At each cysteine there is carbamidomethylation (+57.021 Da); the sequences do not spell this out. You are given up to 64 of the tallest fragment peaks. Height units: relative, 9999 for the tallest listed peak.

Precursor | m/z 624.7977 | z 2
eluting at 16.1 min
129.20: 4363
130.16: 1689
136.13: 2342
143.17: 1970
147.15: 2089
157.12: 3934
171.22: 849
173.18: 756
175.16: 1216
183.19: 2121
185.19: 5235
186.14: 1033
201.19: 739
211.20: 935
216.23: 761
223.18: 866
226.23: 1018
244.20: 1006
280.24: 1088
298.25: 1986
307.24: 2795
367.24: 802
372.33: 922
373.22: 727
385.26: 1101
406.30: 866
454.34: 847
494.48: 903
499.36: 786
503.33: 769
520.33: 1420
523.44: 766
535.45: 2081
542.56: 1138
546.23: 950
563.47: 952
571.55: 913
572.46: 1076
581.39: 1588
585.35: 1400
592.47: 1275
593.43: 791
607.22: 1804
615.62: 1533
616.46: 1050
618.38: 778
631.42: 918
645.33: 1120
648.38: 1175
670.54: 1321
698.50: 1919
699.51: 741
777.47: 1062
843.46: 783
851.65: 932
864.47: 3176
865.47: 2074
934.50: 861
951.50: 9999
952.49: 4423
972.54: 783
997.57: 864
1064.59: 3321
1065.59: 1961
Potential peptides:
1. SPISSEQNVCK (99%)
Modifications: only the fixed ones
Formula: C50H85N15O20S
Share of listed intensity explained: 56%
Cleavages seen: 10 of 10
Stretches of unproven order: none
Explained peaks: 129.20 y1-H2O, 147.15 y1, 157.12 a2, 185.19 b2, 280.24 b3-H2O, 298.25 b3, 307.24 y2, 367.24 b4-H2O, 385.26 b4, 406.30 y3, 454.34 b5-H2O, 503.33 y4-NH3, 520.33 y4, 581.39 y10 2+, 648.38 y5, 777.47 y6, 843.46 b8, 864.47 y7, 865.47 y7 isotope, 934.50 y8-NH3, 951.50 y8, 952.49 y8 isotope, 1064.59 y9, 1065.59 y9 isotope

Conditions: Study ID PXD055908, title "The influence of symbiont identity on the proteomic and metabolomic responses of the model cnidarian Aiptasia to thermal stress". Taxon: Exaiptasia diaphana. Conditions of this sample: material: host tissue fraction (symbionts removed). Digestion protease: trypsin. Fragmentation: HCD; instrument: Orbitrap Fusion Lumos. Low-resolution MS/MS; allow 0.5 m/z on fragment masses.